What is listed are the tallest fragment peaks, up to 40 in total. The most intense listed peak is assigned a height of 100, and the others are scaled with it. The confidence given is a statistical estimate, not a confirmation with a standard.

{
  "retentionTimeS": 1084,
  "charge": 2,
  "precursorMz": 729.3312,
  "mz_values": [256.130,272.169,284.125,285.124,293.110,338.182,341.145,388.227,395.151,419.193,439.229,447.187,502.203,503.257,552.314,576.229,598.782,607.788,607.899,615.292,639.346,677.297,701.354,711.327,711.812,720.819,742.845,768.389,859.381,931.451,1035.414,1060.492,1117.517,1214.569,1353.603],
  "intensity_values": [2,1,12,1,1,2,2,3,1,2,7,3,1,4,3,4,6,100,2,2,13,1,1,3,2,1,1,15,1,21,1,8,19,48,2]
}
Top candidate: NEPGEYESITYR
Est. probability: 0.99
Formula: C63H92N16O24
Theoretical neutral mass: 1456.6470 Da
Error: +0.6 ppm
Bond coverage: 9 of 11
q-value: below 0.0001
Protein match: Acetyl-coenzyme A synthetase (acsA, Q1D030)
Position in protein: 101-112
Neutral mass: 1456.648 Da
Order not fixed by the main ion series: N1-E2, Y11-R12
Assignments:
338.182 → y2
439.229 → y3
552.314 → y4
639.346 → y5
768.389 → y6
931.451 → y7
1060.492 → y8
1117.517 → y9
1214.569 → y10
607.788 → y10++
341.145 → b3
598.782 → y10-H2O++
720.819 → precursor-NH3++
284.125 → internal EPG
447.187 → internal PGEY
576.229 → internal PGEYE

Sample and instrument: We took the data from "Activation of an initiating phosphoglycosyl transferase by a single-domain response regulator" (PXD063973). The analysed material came from Myxococcus xanthus DK 1622. The study asks how the phosphorylated single-domain response regulator EpsW activates exopolysaccharide biosynthesis in Myxococcus xanthus. It compares whole-cell proteomes of an epsW deletion mutant and wild type, and uses MiniTurbo proximity labelling (mTurbo-EpsW versus an sfGFP-mTurbo control) in wild type, difE and difD difG mutant backgrounds to find EpsW interaction partners. The sample: strain: DK1622 background; material: cells. Digestion enzyme: trypsin. These are HCD spectra acquired on Orbitrap Exploris 480.